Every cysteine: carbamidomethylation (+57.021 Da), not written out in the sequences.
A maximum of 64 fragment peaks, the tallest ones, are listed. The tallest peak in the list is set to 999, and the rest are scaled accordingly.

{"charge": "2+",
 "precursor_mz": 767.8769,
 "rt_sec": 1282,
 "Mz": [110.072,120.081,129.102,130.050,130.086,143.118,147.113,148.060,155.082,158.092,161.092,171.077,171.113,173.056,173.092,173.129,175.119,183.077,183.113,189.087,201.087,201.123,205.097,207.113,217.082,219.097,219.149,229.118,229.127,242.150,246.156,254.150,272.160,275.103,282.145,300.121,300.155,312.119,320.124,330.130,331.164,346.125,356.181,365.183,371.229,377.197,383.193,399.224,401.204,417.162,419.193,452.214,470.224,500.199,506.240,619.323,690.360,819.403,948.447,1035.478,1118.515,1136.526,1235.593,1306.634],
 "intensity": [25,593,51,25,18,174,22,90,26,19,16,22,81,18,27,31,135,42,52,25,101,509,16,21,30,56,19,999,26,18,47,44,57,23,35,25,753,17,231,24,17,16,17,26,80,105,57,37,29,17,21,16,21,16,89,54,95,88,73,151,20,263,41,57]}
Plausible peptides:
1) VEAVTSEEAIEMAR, probability 0.99
Monoisotopic mass: 1533.7345 Da
Mass error: +3.1 ppm
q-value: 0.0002
Species: Vibrio anguillarum
Measured neutral mass: 1533.739 Da
Annotated peaks: 143.118 int AV-CO, 158.092 y1-NH3, 161.092 int TS-CO, 171.077 int TS-H2O, 171.113 int AV, 173.092 int EA-CO, 175.119 y1, 183.077 int EA-H2O, 189.087 int TS, 201.087 int EA, 201.123 a2, 217.082 int SE, 229.118 b2, 229.127 y2-NH3, 246.156 y2, 272.160 a3, 282.145 b3-H2O, 300.155 b3, 312.119 int EEA-H2O, 330.130 int EEA, 346.125 int SEE, 371.229 a4, 377.197 y3, 399.224 b4, 401.204 y7-H2O²⁺, 417.162 int SEEA, 506.240 y4, 619.323 y5, 690.360 y6, 819.403 y7, 948.447 y8, 1035.478 y9, 1118.515 y10-H2O, 1136.526 y10, 1235.593 y11, 1306.634 y12

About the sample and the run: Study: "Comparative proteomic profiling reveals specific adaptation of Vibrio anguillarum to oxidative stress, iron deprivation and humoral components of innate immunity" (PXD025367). Sample: Vibrio anguillarum. Cleavage enzyme: trypsin. The mass spectrometer used was Q Exactive, with HCD as the fragmentation method.